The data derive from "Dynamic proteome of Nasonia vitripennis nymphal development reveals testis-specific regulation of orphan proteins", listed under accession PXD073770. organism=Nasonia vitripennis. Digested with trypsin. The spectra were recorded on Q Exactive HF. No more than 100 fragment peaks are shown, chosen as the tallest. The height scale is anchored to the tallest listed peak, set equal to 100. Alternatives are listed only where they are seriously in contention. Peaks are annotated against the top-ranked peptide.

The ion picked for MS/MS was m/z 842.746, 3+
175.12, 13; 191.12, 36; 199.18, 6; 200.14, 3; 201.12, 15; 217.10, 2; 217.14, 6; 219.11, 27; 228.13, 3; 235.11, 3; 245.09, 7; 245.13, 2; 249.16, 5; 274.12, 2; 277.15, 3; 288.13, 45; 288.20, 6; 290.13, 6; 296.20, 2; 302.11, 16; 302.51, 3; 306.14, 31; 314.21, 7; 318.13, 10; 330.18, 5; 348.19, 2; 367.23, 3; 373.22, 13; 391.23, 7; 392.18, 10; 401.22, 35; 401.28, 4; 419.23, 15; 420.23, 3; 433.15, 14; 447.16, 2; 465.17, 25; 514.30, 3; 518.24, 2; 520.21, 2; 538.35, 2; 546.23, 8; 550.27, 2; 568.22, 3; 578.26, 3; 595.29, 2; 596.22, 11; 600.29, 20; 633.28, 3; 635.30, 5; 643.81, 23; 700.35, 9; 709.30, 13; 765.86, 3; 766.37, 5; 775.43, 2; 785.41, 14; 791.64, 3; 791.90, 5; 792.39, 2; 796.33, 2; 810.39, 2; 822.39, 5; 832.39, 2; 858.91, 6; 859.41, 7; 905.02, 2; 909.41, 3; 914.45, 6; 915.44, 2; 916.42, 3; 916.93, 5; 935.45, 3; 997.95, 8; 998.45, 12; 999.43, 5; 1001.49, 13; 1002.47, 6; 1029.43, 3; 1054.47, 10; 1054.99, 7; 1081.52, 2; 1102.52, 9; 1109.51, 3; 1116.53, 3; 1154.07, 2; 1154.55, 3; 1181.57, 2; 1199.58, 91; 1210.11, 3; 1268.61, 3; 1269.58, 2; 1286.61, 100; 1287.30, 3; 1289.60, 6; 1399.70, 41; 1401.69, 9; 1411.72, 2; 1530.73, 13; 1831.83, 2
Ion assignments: {"1286.61": "y11", "1199.58": "y10", "288.13": "b3-H2O", "1399.70": "y12", "191.12": "a2", "401.22": "b4-H2O", "306.14": "b3", "219.11": "b2", "465.17": "int. YDW", "643.81": "y11++", "600.29": "y10++", "302.11": "int. DW", "201.12": "int. SI", "419.23": "b4", "785.41": "y6", "433.15": "int. DWM", "175.12": "y1", "1001.49": "y8", "1530.73": "y13", "998.45": "y16++ iso1", "596.22": "int. YDWM", "318.13": "int. WM", "1054.47": "b18-H2O++", "700.35": "y12++", "1102.52": "y9", "997.95": "y16++", "546.23": "int. DWMI", "859.41": "y14++ iso1", "391.23": "a4", "314.21": "int. SII", "288.20": "y2", "914.45": "y7", "858.91": "y14++", "290.13": "int. WM-CO", "217.14": "int. MI-CO", "249.16": "int. IY-CO", "916.93": "y15++ iso1", "635.30": "y11-NH3++", "766.37": "y13++ iso1", "330.18": "int. FSI-H2O", "401.28": "y3", "765.86": "y13++", "1268.61": "y11-H2O", "916.42": "y15++", "1154.55": "y19++", "578.26": "int. IYDW", "514.30": "b5-H2O", "277.15": "int. IY", "1109.51": "b9-H2O", "235.11": "int. FS", "1181.57": "y10-H2O", "810.39": "b7", "538.35": "y4", "1269.58": "y11-NH3", "274.12": "int. DW-CO", "1831.83": "y15", "792.39": "b7-H2O", "348.19": "int. FSI", "245.13": "int. MI", "518.24": "int. WMIS", "217.10": "int. FS-H2O", "296.20": "int. SII-H2O"}
What it could be:
1) AFSIIYDWMISPTSESC(cam)HLLR	99%
Molecular formula: C114H172N28O33S2; Cleavages seen: 18 of 20; Order taken from the database: A1-F2, S16-C17